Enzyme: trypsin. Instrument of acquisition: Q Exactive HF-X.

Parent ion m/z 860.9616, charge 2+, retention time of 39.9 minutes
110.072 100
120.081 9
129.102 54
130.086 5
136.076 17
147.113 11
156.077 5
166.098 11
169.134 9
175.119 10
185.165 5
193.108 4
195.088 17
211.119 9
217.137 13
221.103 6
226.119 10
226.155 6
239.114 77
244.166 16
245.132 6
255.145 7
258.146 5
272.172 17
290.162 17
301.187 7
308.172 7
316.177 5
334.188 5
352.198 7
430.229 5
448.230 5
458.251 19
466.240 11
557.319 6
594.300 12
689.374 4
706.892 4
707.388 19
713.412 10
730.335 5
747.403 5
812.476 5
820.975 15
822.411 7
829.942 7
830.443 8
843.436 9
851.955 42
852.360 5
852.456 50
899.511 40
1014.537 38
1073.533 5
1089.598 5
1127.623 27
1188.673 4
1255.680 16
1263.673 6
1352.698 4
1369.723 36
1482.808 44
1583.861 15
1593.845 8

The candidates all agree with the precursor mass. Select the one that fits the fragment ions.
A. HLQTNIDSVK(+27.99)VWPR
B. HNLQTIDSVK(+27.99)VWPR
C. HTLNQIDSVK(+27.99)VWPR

C, which is HTLNQIDSVK(+27.99)VWPR. Matched b and y ions: 14 for A, 14 for B and 20 for C.

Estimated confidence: fairly confident
Annotation: Imm-H 110.072, y1 175.119, a2 211.119, b2-18 221.103, b2 239.114, y2-17 255.145, y2 272.172, b3-18 334.188, b3 352.198, b4-18 448.230, y3 458.251, b4 466.240, y4 557.319, b5 594.300, b6-18 689.374, b6 707.388, y5 713.412, y6 812.476, b7 822.411, parent-18^2 851.955, parent-18^2 M+1 852.456, y7 899.511, y8 1014.537, y9 1127.623, y10 1255.680, b11 1263.673, y11-17 1352.698, y11 1369.723, y12 1482.808, y13 1583.861